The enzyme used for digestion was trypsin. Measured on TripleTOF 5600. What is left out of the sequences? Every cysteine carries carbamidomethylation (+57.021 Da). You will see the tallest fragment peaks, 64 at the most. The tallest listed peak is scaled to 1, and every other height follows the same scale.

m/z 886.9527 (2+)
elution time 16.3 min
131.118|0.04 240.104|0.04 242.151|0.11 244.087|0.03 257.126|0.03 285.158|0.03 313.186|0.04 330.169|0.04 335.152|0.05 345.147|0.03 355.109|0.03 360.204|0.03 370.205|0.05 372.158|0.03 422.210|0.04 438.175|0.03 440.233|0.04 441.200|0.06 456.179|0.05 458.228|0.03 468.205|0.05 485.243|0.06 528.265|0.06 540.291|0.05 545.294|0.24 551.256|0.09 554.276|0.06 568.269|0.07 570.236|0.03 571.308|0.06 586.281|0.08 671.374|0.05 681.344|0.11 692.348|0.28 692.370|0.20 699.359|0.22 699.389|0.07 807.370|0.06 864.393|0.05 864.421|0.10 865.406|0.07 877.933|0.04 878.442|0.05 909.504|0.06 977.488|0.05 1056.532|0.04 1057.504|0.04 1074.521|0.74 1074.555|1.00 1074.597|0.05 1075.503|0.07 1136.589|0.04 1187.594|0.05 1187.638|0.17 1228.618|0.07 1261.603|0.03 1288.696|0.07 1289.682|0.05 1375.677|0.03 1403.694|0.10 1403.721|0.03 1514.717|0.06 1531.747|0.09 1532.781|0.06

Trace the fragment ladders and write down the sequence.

The precursor, m/z 886.9527 with charge state 2+, has neutral mass 1771.891 Da.

y ladder, read from the C-terminal end, beginning with water plus a proton (19.018):
y2 335.152: +316.134 = maybe C(+57.02) + R; order not shown
y4 545.294: +210.142 = maybe L/I + P; order not shown
y5 692.348: +147.054 = F
y6 807.370: +115.022 = D
y7 864.393: +57.023 = G
y8 977.488: +113.095 = L/I
y9 1074.555: +97.067 = P
y10 1187.638: +113.083 = L/I
y11 1288.696: +101.058 = T
Subtracting the last y ion from MH+: 484.20 = residues not identified by this step

Reading from the N-terminal end, the b series starts at a proton (1.007):
b2 242.151: +241.144 = maybe L/I + Q; order not shown
b3 370.205: +128.054 = Q
b4 485.243: +115.038 = D
b5 586.281: +101.038 = T
b6 699.359: +113.078 = L/I
b8 909.504: +210.145 = maybe L/I + P; order not shown
b? 1228.618: +319.114 = residues not identified by this step

Together the steps give [gap 241.144]QDTLPLGDF[gap 210.142][gap 316.134], with each open stretch written as its mass. Mass does not tell L from I, so L stands for either.

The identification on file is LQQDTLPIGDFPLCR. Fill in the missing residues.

241.144: LQ, 241.143 by calculation
210.142: PL, 210.137 by calculation
316.134: C[+57.0215]R, 316.132 by calculation
Whole peptide: calculated 1771.893 Da, measured 1771.891.

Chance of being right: 99%
Explained peaks:
242.151 b2
257.126 int QQ
335.152 y2
370.205 b3
468.205 b4-NH3
485.243 b4
528.265 y4-NH3
545.294 y4
568.269 b5-H2O
586.281 b5
671.374 a6
681.344 b6-H2O
692.348 y5
699.359 b6
807.370 y6
864.393 y7
877.933 parent-H2O^2
878.442 parent-NH3^2
909.504 b8
977.488 y8
1056.532 y9-H2O
1057.504 y9-NH3
1074.555 y9
1187.638 y10
1228.618 b11
1288.696 y11
1403.694 y12
1514.717 y13-NH3
1531.747 y13